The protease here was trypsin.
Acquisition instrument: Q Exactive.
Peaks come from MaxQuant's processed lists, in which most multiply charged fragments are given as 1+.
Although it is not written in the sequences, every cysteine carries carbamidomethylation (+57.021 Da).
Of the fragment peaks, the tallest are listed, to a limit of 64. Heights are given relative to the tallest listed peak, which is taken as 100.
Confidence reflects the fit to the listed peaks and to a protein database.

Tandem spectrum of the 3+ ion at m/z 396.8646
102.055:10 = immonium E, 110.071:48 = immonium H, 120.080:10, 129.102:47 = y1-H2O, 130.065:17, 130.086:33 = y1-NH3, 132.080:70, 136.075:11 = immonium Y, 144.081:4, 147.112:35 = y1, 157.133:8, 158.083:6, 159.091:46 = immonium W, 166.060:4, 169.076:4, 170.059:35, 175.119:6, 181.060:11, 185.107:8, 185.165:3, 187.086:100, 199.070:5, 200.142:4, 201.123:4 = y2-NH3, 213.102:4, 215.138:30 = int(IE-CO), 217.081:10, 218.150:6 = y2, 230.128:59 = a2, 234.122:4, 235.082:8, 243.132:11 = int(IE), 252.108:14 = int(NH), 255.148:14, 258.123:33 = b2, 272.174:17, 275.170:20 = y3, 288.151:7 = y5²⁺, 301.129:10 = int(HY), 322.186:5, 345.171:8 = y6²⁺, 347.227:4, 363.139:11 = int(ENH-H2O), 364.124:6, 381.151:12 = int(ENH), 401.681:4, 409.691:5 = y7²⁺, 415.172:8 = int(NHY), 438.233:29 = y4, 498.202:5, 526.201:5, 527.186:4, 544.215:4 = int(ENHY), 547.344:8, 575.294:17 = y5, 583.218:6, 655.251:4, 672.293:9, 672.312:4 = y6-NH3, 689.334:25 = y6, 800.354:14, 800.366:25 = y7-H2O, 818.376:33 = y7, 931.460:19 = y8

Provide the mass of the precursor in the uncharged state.
Using (m/z − 1.00728) × 3, the mass is 1187.572 Da.

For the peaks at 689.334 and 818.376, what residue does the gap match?
That is a gap of 129.042, so it matches glutamate (E) (residue mass 129.043).

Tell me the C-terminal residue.
That is lysine (K).

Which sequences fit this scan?
* AWIENHYGAK, 99%

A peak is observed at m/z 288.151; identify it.
The signal at m/z 288.151 corresponds to y5²⁺, namely the last 5 residues (HYGAK), charge 2+.

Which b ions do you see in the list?
b2.